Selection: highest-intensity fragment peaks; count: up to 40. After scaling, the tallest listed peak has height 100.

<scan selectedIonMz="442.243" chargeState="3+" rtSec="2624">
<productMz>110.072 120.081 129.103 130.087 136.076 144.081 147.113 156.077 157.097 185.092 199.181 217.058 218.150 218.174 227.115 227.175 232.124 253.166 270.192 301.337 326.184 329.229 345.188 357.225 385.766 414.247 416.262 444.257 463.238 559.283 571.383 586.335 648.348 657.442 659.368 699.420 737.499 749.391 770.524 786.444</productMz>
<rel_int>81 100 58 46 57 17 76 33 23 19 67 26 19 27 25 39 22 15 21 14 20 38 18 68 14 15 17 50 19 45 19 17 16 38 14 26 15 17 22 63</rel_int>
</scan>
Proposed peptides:
1. RSTVFGTLHVAH 99%
PTMs: none
Theoretical neutral mass: 1323.7048 Da
Share of listed intensity explained: 32%
Backbone bonds with an ion: 8 of 11
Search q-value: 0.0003
Protein match: Stromal interaction molecule 2 (Stim2, P83093)
Termini: one end was not made by the enzyme
Residues the ladder does not order: R1-T3, F5-G6
Identified fragments:
ion	m/z
imm(H)	110.072
imm(F)	120.081
y1	156.077
y2	227.115
y4++	232.124
y3	326.184
b3	345.188
a4	416.262
b4	444.257
y4	463.238
b6	648.348
y6-H2O	659.368
b7	749.391

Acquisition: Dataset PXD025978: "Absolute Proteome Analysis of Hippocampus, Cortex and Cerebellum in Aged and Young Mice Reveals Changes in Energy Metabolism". Biological source: Mus musculus. Recorded for this sample: strain: C57BL/10J; extract: SDS lysate, MED FASP LysC and trypsin digest. The sample was digested using trypsin. How were the spectra acquired? On Q Exactive HF, using HCD.